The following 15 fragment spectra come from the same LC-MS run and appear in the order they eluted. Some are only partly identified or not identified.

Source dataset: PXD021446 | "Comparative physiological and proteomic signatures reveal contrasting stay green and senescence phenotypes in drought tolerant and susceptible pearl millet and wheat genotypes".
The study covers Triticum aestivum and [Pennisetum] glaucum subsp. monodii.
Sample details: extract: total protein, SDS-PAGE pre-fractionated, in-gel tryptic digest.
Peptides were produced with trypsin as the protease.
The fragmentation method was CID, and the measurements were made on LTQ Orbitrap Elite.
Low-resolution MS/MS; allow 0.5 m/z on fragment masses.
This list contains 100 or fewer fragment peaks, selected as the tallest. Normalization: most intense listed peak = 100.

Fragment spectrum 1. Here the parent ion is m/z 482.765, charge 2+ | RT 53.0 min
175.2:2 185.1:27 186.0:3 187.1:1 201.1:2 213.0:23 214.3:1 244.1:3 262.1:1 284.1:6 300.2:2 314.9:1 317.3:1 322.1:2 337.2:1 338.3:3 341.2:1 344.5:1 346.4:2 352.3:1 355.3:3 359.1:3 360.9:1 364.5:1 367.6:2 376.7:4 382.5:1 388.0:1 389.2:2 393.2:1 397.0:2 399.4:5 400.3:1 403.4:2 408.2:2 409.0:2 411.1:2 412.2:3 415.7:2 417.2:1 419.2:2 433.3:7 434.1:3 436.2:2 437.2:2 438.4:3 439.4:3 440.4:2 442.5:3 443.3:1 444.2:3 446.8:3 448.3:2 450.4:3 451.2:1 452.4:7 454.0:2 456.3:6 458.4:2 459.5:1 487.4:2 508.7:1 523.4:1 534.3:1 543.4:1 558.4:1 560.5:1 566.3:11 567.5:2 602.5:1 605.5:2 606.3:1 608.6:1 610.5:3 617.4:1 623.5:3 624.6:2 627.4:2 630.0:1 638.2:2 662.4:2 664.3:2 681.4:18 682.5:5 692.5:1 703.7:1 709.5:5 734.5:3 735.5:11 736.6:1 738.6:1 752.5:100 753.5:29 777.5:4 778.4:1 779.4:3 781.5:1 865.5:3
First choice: VIADGK(+43.01)YR
Est. probability: 90%
Modifications: carbamylation on K6
Theoretical neutral mass: 963.5138 Da
Measured neutral mass: 963.515 Da
Matched peaks: 175.2 is y1; 185.1 is a2; 213.0 is b2; 338.3 is y2; 399.4 is b4; 400.3 is b4+i; 438.4 is b5-18; 456.3 is b5; 566.3 is y4; 567.5 is y4+i; 610.5 is b6-17; 627.4 is b6; 681.4 is y5; 682.5 is y5+i; 734.5 is y6-18; 735.5 is y6-17; 736.6 is y6-17+i; 752.5 is y6; 753.5 is y6+i; 865.5 is y7

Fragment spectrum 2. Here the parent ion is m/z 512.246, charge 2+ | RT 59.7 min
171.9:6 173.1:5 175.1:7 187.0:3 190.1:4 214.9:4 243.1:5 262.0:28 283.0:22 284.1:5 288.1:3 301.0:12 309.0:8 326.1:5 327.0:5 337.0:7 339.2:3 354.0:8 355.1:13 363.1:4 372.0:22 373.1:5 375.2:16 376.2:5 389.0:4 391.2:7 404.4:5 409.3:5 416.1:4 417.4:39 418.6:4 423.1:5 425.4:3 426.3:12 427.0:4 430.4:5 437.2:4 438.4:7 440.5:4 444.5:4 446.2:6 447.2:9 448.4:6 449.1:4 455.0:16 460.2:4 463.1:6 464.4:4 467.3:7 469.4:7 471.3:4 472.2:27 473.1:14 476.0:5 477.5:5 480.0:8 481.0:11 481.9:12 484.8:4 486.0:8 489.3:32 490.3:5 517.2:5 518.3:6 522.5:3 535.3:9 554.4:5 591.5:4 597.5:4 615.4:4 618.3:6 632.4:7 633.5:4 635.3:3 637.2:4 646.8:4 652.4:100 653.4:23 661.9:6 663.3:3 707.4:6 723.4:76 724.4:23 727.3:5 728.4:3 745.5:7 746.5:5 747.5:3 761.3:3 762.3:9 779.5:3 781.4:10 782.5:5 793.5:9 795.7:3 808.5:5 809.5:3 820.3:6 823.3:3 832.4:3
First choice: N(+0.98)GQAYNLSR
Est. probability: 95%
Modifications: deamidation on N1
Theoretical neutral mass: 1022.4781 Da
Measured neutral mass: 1022.477 Da
Matched peaks: 175.1 is y1; 262.0 is y2; 283.0 is b3-18; 301.0 is b3; 355.1 is b4-17; 372.0 is b4; 373.1 is b4+i; 375.2 is y3; 376.2 is y3+i; 417.4 is y7-18(2+); 426.3 is y7(2+); 455.0 is y8(2+); 471.3 is y4-18; 472.2 is y4-17; 489.3 is y4; 490.3 is y4+i; 517.2 is b5-18; 535.3 is b5; 652.4 is y5; 653.4 is y5+i; 723.4 is y6; 724.4 is y6+i; 762.3 is b7

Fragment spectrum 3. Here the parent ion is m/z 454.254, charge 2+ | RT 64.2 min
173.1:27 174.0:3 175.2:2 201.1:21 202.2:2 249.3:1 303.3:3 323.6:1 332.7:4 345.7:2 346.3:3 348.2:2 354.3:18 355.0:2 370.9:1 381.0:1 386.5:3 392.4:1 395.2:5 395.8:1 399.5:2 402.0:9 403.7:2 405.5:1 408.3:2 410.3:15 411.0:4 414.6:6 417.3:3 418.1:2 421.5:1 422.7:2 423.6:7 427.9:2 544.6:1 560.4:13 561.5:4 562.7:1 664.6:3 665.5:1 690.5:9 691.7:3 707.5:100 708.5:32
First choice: TVFDVK(+43.01)R
Est. probability: 85%
Alternative assignments: other (15%)
Modifications: carbamylation on K6
Theoretical neutral mass: 906.4923 Da
Measured neutral mass: 906.493 Da
Matched peaks: 173.1 is a2; 201.1 is b2; 346.3 is y2; 348.2 is b3; 354.3 is y5(2+); 560.4 is y4; 561.5 is y4+i; 690.5 is y5-17; 707.5 is y5; 708.5 is y5+i

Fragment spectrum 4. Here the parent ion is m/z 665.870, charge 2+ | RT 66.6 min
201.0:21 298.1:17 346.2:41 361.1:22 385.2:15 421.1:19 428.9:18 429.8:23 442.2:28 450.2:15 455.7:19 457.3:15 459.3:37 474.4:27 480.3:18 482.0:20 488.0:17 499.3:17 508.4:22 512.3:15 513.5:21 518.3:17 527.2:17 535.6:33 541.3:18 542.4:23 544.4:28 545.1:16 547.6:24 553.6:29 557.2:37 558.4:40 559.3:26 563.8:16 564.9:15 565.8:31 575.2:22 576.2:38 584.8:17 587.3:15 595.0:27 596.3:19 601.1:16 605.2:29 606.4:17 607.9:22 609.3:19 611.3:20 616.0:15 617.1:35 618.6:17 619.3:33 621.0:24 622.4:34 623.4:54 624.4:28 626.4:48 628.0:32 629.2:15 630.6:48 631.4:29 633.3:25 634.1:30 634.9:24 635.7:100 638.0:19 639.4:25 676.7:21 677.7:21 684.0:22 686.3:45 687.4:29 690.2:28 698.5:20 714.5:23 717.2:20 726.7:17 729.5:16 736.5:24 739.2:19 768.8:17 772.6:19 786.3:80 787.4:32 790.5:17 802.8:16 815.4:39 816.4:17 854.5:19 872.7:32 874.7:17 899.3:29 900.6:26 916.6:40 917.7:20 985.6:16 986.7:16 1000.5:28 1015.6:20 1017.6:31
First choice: AELTTEQVLK(+43.01)R
Est. probability: 90%
Modifications: carbamylation on K10
Theoretical neutral mass: 1329.7252 Da
Measured neutral mass: 1329.725 Da
Matched peaks: 201.0 is b2; 346.2 is y2; 459.3 is y3; 558.4 is y4; 565.8 is y9(2+); 630.6 is y10(2+); 686.3 is y5; 815.4 is y6; 816.4 is y6+i; 854.5 is b8-18; 916.6 is y7; 917.7 is y7+i; 985.6 is b9; 1017.6 is y8

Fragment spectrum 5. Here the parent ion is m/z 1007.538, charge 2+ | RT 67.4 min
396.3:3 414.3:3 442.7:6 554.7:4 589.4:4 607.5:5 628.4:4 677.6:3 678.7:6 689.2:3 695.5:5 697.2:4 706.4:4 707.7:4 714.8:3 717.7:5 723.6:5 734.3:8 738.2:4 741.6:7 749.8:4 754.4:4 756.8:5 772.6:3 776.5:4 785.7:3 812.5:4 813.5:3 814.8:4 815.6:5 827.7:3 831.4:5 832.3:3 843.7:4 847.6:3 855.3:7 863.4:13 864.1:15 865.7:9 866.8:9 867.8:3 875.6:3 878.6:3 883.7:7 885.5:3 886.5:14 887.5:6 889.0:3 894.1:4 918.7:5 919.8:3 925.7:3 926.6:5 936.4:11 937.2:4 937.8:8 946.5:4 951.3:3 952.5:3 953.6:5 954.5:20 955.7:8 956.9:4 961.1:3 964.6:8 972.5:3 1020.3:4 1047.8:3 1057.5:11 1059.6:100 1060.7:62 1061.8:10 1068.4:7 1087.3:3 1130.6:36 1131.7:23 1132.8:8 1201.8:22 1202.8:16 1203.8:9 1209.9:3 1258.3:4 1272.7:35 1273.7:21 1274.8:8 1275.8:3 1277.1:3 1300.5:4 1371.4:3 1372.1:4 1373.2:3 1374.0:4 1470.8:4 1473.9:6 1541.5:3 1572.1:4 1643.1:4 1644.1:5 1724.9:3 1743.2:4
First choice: QLPTTTVAAAPSSSSATAVPR with an M+1 precursor
Est. probability: 99%
Modifications: none
Theoretical neutral mass: 2012.0538 Da
Measured neutral mass: 2013.061 Da (M+1 peak)
Matched peaks: 723.6 is b7-18; 741.6 is b7; 812.5 is b8; 813.5 is b8+i; 865.7 is b9-18; 875.6 is y9; 883.7 is b9; 886.5 is y19(2+); 936.4 is b10-18; 954.5 is b10; 1059.6 is y11; 1060.7 is y11+i; 1130.6 is y12; 1131.7 is y12+i; 1201.8 is y13; 1202.8 is y13+i; 1272.7 is y14; 1273.7 is y14+i; 1470.8 is b16; 1724.9 is b19-17

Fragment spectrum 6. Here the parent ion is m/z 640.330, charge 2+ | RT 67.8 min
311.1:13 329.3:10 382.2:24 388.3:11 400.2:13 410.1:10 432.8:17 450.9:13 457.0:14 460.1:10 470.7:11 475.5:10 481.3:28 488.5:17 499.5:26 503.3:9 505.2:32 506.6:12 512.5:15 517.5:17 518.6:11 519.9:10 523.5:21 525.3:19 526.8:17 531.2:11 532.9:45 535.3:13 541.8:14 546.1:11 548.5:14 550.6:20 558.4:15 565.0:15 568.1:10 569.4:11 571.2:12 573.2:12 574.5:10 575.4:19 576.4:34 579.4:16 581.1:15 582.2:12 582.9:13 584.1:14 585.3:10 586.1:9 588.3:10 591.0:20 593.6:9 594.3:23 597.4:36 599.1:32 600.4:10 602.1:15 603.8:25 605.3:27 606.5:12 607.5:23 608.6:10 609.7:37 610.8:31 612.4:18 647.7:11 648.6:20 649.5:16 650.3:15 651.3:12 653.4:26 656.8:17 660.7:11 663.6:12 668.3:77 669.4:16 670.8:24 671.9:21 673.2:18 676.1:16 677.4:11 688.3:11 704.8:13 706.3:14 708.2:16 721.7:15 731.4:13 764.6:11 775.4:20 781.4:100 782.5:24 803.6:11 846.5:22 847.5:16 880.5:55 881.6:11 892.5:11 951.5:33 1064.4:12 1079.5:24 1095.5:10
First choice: SLGAAVIYNN(+0.98)EK
Est. probability: 55%
Alternative assignments: SLGAAVIYN(+0.98)NEK (40%)
Positional isomers that this scan does not fully resolve.
Measured neutral mass: 1278.645 Da
Matched peaks (top candidate): 311.1 is b4-18; 329.3 is b4; 382.2 is b5-18; 400.2 is b5; 481.3 is b6-18; 505.2 is y4; 612.4 is b7; 668.3 is y5; 669.4 is y5+i; 775.4 is b8; 781.4 is y6; 782.5 is y6+i; 880.5 is y7; 881.6 is y7+i; 951.5 is y8; 1079.5 is y10

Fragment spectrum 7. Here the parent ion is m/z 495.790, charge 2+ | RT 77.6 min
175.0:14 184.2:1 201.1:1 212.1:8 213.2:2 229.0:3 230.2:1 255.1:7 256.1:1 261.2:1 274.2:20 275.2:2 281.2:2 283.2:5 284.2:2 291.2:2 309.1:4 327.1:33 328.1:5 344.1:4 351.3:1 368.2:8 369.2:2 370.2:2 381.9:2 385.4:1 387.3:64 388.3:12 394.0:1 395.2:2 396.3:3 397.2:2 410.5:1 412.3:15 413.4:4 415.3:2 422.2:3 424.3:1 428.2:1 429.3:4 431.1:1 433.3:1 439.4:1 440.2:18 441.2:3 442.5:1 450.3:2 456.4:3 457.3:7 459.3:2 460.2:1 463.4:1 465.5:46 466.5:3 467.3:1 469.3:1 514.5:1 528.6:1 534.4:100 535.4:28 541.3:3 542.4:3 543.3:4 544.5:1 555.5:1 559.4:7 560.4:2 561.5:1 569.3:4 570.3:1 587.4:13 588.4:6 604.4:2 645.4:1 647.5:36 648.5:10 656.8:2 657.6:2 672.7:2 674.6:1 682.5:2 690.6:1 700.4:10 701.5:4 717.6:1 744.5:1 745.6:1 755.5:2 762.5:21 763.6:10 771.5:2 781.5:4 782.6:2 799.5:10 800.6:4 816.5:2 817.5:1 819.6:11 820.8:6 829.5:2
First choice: K(+43.01)GDLFLVR
Est. probability: 80%
Alternative assignments: (+43.01)-KGDLFLVR (10%)
Positional isomers that this scan does not fully resolve.
Measured neutral mass: 989.565 Da
Matched peaks (top candidate): 175.0 is y1; 212.1 is b2-17; 274.2 is y2; 327.1 is b3-17; 387.3 is y3; 388.3 is y3+i; 429.3 is a4; 440.2 is b4-17; 441.2 is b4-17+i; 457.3 is b4; 534.4 is y4; 535.4 is y4+i; 587.4 is b5-17; 588.4 is b5-17+i; 647.5 is y5; 648.5 is y5+i; 700.4 is b6-17; 701.5 is b6-17+i; 762.5 is y6; 763.6 is y6+i; 799.5 is b7-17; 800.6 is b7-17+i; 819.6 is y7; 820.8 is y7+i

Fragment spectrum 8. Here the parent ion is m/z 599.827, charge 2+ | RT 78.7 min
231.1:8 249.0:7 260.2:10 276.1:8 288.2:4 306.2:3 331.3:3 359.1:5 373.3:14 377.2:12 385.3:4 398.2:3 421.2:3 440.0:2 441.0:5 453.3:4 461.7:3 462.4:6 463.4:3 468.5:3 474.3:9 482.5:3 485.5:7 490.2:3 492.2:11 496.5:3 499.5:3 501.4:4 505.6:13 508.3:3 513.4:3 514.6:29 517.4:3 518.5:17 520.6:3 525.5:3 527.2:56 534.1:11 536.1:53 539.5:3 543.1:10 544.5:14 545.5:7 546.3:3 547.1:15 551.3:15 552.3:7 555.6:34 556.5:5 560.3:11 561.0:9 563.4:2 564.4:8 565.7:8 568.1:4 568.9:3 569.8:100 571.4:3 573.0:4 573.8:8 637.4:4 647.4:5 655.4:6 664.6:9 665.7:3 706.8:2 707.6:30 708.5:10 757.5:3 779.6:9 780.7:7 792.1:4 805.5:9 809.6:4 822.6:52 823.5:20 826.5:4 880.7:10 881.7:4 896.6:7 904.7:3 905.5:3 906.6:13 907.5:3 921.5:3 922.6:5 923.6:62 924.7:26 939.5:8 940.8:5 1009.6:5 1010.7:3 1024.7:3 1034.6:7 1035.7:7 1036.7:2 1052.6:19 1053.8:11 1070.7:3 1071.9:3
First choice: AGFTDYK(+43.01)IIK
Est. probability: 90%
Modifications: carbamylation on K7
Theoretical neutral mass: 1197.6394 Da
Measured neutral mass: 1197.639 Da
Matched peaks: 260.2 is y2; 359.1 is b4-18; 373.3 is y3; 377.2 is b4; 474.3 is b5-18; 492.2 is b5; 527.2 is b9(2+) or y8-18(2+); 536.1 is y8(2+); 544.5 is y4; 545.5 is y4+i; 555.6 is y9-18(2+); 637.4 is b6-18; 655.4 is b6; 707.6 is y5; 708.5 is y5+i; 805.5 is y6-17; 822.6 is y6; 823.5 is y6+i; 826.5 is b7; 906.6 is y7-17; 907.5 is y7-17+i; 921.5 is b8-18; 922.6 is b8-17; 923.6 is y7; 924.7 is y7+i; 939.5 is b8; 1034.6 is b9-18; 1052.6 is b9; 1053.8 is b9+i; 1070.7 is y8; 1071.9 is y8+i

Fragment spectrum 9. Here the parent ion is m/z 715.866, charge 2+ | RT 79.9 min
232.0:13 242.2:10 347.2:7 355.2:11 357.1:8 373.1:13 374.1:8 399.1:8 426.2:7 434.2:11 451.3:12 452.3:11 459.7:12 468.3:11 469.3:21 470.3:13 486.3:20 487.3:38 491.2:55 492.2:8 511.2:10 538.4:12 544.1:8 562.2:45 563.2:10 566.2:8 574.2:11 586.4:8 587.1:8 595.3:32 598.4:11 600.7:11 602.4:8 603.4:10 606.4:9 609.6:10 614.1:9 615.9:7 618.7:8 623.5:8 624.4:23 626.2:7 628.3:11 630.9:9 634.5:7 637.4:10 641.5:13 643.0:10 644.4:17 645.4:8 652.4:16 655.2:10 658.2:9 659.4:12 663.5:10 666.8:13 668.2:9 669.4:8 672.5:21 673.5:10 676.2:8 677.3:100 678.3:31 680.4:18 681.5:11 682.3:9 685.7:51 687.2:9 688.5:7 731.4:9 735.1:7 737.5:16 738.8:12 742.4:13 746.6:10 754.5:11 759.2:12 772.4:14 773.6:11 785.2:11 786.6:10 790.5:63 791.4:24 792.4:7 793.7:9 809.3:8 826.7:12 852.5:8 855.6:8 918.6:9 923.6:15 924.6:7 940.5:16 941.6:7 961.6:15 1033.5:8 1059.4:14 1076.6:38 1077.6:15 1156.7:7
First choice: GALIDK(+43.01)LDAGSDGR
Est. probability: 90%
Modifications: carbamylation on K6
Theoretical neutral mass: 1429.7161 Da
Measured neutral mass: 1429.717 Da
Matched peaks: 242.2 is b3; 347.2 is y3; 355.2 is b4; 434.2 is y4; 470.3 is b5; 491.2 is y5; 492.2 is y5+i; 562.2 is y6; 563.2 is y6+i; 586.4 is y11-18(2+); 595.3 is y11(2+); 623.5 is b6-18; 624.4 is b6-17; 641.5 is b6; 677.3 is y7; 678.3 is y7+i; 737.5 is b7-17; 754.5 is b7; 772.4 is y8-18; 790.5 is y8; 791.4 is y8+i; 852.5 is b8-17; 940.5 is b9; 941.6 is b9+i; 961.6 is y9; 1076.6 is y10; 1077.6 is y10+i

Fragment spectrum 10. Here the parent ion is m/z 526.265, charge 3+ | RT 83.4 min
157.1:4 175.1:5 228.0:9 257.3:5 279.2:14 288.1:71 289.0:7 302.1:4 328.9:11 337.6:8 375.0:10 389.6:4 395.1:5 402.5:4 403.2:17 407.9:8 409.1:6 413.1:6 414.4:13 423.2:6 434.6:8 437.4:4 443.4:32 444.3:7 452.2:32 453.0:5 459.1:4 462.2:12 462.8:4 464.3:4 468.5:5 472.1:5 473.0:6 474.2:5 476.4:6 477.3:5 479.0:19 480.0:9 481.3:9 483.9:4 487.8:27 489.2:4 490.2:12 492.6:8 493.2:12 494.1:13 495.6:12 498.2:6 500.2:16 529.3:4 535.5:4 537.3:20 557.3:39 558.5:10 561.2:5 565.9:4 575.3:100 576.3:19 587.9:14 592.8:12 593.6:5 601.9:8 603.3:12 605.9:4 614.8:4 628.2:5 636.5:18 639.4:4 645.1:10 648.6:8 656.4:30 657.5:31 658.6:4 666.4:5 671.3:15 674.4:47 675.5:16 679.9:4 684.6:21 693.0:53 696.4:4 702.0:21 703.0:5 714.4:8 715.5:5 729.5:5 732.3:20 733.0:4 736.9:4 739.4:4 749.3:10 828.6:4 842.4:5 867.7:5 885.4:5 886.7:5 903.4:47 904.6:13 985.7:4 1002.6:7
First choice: SSAEDLEK(+43.01)VATDLR
Est. probability: 90%
Modifications: carbamylation on K8
Theoretical neutral mass: 1575.7740 Da
Measured neutral mass: 1575.773 Da
Matched peaks: 228.0 is b3-18; 288.1 is y2; 375.0 is b4; 403.2 is y3; 414.4 is y7-18(2+); 443.4 is b8-18(2+); 452.2 is b8(2+); 462.2 is a5; 487.8 is y8(2+); 490.2 is b5; 537.3 is b10(2+); 557.3 is y5-18; 575.3 is y5; 576.3 is y5+i; 587.9 is b11(2+); 592.8 is y10-18(2+); 601.9 is y10(2+); 603.3 is b6; 636.5 is b12-18(2+); 666.4 is y11(2+); 674.4 is y6; 675.5 is y6+i; 693.0 is b13-18(2+) or y12-18(2+); 702.0 is y12(2+) or b13(2+); 732.3 is b7; 885.4 is b8-18; 903.4 is b8; 904.6 is b8+i; 1002.6 is b9

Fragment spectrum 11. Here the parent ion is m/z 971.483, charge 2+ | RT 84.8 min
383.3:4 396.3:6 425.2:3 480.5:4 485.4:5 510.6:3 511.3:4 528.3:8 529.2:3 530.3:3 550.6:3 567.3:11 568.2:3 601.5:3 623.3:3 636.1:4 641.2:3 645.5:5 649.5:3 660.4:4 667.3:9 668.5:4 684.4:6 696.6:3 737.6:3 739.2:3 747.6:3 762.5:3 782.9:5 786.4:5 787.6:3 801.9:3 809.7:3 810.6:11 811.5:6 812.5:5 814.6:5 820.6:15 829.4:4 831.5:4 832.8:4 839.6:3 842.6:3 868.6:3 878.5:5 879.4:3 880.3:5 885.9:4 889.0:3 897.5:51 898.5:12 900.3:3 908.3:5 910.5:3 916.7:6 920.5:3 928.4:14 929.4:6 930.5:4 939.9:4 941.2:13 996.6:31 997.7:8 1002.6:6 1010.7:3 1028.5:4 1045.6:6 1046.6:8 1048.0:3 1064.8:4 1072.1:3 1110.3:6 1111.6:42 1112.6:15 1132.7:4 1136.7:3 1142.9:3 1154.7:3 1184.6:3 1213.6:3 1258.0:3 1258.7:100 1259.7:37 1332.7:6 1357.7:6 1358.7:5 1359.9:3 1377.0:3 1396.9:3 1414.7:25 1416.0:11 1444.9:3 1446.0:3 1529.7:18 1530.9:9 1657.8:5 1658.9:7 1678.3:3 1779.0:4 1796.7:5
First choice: K(+43.01)IQDGVFDVSNESYGIK
Est. probability: 45%
Alternative assignments: (+43.01)-KIQDGVFDVSNESYGIK (45%)
Positional isomers that this scan does not fully resolve.
Measured neutral mass: 1940.951 Da
Matched peaks (top candidate): 396.3 is b3-17; 511.3 is b4-17; 528.3 is b4; 529.2 is b4+i; 567.3 is y5 or b5-18; 667.3 is b6-17; 668.5 is b6-17+i; 684.4 is b6; 810.6 is y7; 811.5 is y7+i; 814.6 is b7-17; 820.6 is y15-18(2+); 829.4 is y15(2+); 831.5 is b7; 897.5 is y8; 898.5 is y8+i; 928.4 is b8-18; 929.4 is b8-18+i; 996.6 is y9; 997.7 is y9+i; 1028.5 is b9-17; 1045.6 is b9; 1111.6 is y10; 1112.6 is y10+i; 1132.7 is b10; 1258.7 is y11; 1259.7 is y11+i; 1414.7 is y13; 1529.7 is y14; 1657.8 is y15; 1658.9 is y15+i

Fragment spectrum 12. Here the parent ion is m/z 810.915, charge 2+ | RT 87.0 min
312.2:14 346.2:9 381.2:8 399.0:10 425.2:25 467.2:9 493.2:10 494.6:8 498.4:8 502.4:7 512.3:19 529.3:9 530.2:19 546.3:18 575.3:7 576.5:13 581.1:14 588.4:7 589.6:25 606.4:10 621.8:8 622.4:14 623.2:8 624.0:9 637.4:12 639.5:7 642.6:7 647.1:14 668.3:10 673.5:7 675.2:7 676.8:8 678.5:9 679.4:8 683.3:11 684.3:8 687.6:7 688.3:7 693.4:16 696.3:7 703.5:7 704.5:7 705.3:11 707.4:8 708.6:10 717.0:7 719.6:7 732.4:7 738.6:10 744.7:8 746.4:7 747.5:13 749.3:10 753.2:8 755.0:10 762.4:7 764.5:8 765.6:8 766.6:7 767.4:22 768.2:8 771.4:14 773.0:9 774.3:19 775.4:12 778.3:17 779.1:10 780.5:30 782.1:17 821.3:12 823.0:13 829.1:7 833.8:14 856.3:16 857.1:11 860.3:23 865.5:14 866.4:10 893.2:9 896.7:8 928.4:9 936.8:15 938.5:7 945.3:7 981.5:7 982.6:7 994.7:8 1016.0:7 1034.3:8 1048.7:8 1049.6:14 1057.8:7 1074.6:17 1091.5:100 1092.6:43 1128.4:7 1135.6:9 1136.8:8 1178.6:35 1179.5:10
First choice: DLTLSPETAAEFK(+43.01)R
Est. probability: 90%
Modifications: carbamylation on K13
Theoretical neutral mass: 1619.8155 Da
Measured neutral mass: 1619.815 Da
Matched peaks: 312.2 is b3-18; 346.2 is y2; 425.2 is b4-18; 493.2 is y3; 502.4 is a5; 512.3 is b5-18; 530.2 is b5; 622.4 is y4; 623.2 is y4+i; 693.4 is y5; 746.4 is y6-18; 764.5 is y6; 865.5 is y7; 866.4 is y7+i; 928.4 is b9; 981.5 is b10-18; 1091.5 is y9; 1092.6 is y9+i; 1128.4 is b11; 1178.6 is y10; 1179.5 is y10+i

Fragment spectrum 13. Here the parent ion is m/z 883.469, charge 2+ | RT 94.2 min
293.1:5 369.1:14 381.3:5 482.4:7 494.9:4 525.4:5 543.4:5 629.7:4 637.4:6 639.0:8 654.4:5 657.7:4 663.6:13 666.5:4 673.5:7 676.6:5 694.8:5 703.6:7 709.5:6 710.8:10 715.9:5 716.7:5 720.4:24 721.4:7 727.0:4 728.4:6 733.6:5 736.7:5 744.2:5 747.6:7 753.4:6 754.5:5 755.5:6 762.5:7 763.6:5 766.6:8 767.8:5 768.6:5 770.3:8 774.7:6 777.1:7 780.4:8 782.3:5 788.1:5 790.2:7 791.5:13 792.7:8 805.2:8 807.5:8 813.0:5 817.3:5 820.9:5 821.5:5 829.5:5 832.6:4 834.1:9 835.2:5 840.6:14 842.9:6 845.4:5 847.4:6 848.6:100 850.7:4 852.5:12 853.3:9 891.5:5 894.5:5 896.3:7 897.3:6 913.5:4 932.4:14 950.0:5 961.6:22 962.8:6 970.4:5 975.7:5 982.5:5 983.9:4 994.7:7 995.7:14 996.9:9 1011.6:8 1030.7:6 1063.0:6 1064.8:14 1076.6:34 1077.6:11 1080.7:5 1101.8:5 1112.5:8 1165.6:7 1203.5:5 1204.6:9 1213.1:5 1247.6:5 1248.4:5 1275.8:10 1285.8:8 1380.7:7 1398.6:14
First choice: (+43.01)-YELLKDIGAGNFGVAR
Est. probability: 55%
Alternative assignments: YELLK(+43.01)DIGAGNFGVAR (30%); other (15%)
Positional isomers that this scan does not fully resolve.
Measured neutral mass: 1764.923 Da
Matched peaks (top candidate): 663.6 is y6; 673.5 is b5-17; 720.4 is y7; 721.4 is y7+i; 780.4 is y15(2+); 791.5 is y8; 805.2 is b6; 848.6 is y9; 961.6 is y10; 962.8 is y10+i; 975.7 is b8; 1076.6 is y11; 1077.6 is y11+i; 1204.6 is y12

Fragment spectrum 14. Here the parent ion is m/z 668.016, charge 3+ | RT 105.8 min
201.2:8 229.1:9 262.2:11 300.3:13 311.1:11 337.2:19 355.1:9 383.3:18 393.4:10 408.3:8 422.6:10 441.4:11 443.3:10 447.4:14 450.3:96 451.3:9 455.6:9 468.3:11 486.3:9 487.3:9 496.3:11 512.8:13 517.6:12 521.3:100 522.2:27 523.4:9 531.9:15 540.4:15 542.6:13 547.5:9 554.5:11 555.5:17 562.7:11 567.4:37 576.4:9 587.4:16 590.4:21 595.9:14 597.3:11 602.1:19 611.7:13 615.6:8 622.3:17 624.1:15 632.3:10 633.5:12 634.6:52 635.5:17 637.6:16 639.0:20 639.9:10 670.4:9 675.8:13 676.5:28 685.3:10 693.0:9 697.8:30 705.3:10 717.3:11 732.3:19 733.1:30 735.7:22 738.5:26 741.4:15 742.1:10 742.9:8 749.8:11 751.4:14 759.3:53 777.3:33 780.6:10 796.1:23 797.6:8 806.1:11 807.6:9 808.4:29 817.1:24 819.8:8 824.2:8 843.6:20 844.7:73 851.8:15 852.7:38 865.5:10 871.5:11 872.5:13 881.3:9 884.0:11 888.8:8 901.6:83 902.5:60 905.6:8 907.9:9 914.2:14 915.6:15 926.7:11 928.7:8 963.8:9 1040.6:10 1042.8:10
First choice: SLVADPDDLLGK(+43.01)TLAGMSR
Est. probability: 60%
Alternative assignments: other (40%)
Measured neutral mass: 2001.026 Da
Matched peaks: 201.2 is b2; 262.2 is y2; 300.3 is b3; 393.4 is y3; 450.3 is y4; 451.3 is y4+i; 486.3 is b5; 521.3 is y5; 522.2 is y5+i; 634.6 is y6 or b12(2+); 735.7 is y7; 759.3 is y14(2+); 777.3 is b15(2+); 901.6 is y17(2+); 963.8 is y9

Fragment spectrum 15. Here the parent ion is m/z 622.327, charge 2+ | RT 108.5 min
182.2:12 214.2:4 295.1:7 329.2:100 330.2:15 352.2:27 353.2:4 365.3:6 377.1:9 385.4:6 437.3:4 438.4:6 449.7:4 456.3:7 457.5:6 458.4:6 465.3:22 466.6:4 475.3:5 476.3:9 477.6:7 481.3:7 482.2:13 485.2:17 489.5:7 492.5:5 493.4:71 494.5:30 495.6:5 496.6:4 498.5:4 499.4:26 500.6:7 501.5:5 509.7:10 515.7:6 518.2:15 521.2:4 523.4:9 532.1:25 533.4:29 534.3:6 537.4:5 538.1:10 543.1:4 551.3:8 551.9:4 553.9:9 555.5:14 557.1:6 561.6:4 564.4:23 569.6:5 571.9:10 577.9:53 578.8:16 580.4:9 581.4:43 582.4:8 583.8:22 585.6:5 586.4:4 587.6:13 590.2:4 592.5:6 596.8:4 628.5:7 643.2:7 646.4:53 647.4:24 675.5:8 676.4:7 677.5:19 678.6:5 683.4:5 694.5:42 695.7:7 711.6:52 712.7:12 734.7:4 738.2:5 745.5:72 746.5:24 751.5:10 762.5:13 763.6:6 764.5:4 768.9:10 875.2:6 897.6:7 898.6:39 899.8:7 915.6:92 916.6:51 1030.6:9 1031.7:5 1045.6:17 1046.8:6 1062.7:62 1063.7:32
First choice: unassigned
Measured neutral mass: 1242.639 Da